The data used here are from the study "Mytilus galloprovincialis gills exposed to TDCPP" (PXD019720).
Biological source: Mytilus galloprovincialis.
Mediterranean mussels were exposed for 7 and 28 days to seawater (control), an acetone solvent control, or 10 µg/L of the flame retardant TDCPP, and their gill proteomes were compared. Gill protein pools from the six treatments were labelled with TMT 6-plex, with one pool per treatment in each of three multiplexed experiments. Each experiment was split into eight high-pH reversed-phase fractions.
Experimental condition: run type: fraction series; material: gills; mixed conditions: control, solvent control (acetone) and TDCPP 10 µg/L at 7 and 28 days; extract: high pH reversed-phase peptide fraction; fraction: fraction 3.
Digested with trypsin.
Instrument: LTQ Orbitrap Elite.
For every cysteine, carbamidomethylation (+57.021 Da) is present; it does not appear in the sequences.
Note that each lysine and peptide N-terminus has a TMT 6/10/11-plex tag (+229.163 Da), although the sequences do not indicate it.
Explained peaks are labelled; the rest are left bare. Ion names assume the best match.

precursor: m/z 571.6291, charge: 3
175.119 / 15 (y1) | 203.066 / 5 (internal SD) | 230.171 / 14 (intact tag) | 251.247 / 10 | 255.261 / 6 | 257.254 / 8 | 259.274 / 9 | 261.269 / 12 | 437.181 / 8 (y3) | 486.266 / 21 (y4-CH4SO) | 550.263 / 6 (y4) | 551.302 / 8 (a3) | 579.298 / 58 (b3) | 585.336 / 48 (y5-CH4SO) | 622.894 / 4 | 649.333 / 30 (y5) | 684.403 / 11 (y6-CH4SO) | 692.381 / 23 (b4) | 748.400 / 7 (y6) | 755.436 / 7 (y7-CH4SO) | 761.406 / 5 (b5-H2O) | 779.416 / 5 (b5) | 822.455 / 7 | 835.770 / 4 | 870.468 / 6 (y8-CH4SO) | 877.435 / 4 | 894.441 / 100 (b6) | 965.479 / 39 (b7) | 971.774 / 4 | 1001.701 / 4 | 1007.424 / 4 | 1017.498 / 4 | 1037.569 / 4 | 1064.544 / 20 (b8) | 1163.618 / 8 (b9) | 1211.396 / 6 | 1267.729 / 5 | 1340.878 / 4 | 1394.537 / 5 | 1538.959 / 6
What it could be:
1. YGELSDAVVIM[Oxidation]DR (0.99)
Modified residues: oxidation on M11 | Elemental formula: C71[13C]4H122N17[15N]O25S | Theoretical neutral mass: 1711.8654 Da | Share of listed intensity explained: 80% | Bonds covered: 9 of 12 | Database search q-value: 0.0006 | Source protein: RNA-binding protein Musashi (MGAL_10B036119, A0A8B6D2Y9) | Position in protein: 31-43 | Taxon: Mytilus galloprovincialis | Precursor neutral mass: 1711.865 Da | Order not shown by the fragments: Y1-E3, M11-D12